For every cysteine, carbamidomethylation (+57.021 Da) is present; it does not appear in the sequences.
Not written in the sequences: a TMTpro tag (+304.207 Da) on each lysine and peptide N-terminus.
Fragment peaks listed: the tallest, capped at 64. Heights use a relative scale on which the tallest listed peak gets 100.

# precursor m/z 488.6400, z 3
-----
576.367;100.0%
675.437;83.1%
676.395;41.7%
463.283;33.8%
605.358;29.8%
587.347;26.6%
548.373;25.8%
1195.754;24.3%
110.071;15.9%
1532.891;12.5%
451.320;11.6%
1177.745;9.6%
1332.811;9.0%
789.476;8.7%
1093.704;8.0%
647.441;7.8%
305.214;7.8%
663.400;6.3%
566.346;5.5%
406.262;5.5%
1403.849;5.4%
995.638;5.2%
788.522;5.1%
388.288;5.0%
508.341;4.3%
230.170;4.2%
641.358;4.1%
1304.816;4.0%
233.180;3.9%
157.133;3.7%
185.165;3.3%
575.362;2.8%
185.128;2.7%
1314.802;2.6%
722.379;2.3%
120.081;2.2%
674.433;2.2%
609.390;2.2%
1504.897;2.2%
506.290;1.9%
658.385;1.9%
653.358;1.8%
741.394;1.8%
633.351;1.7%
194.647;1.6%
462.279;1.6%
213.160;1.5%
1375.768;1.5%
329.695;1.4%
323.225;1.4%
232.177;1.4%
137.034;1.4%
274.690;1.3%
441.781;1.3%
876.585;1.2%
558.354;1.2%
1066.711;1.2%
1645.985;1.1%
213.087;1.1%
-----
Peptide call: TGIVLAN(-17.03)GK (prob. 0.75)
Neutral mass: 1462.898 Da
Peak annotations: 451.320: y1, 508.341: y2, 605.358: y3, 676.395: y4, 789.476: y5, 406.262: b1, 463.283: b2, 576.367: b3, 675.437: b4, 788.522: b5, 587.347: y3-H2O, 658.385: y4-H2O, 558.354: b3-H2O, 548.373: a3, 647.441: a4, 157.133: internal LA-CO, 185.128: internal LA, 185.165: internal IV-CO, 213.160: internal IV, 305.214: intact tag

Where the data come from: The biological material was derived from Rattus norvegicus. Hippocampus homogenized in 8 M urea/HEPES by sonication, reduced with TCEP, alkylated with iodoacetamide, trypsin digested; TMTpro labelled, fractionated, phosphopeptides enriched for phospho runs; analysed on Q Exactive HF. The sample: material: hippocampus; time: aged (70 weeks old at start); tmt mix: ethanol gavage and water gavage rats; fraction: 15. Digestion enzyme: trypsin. The data come from Q Exactive HF.